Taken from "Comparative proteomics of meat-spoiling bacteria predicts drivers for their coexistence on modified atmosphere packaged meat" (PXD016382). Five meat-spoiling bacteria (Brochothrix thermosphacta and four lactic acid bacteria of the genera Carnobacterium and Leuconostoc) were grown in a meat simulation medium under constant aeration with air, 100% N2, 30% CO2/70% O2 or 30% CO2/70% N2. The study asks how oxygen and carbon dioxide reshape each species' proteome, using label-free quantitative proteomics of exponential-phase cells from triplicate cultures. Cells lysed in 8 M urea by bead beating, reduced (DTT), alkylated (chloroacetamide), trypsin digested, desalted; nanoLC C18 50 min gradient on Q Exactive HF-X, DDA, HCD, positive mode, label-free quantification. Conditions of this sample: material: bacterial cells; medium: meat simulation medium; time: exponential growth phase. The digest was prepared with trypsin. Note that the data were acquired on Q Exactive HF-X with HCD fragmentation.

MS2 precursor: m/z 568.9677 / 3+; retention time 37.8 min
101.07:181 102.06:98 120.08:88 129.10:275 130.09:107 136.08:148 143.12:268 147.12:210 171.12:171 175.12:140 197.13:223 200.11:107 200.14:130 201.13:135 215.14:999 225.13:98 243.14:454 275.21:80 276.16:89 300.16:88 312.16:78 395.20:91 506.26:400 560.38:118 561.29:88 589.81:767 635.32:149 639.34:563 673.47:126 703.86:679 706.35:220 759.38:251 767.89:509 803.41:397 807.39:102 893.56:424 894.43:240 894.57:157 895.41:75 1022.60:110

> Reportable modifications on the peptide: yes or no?
Modifications to report: none.

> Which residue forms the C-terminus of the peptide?
It is arginine (R).

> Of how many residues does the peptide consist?
Residue count: 15.

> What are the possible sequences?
{"VAQEVGANLREESFR": "99%"}

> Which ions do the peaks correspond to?
101.07: Q immonium
102.06: E immonium
120.08: F immonium
143.12: a2
171.12: b2
175.12: y1
200.11: int. AQ
561.29: y9^2
589.81: y10^2
639.34: y11^2
703.86: y12^2
759.38: y13-NH3^2
767.89: y13^2
803.41: y14^2
Probably mixed in: LEGYLATIKK (2+), giving y1 147.12, b2 243.14, y2 275.21, b3 300.16, y5 560.38, y6 673.47, y8 893.56, y9 1022.60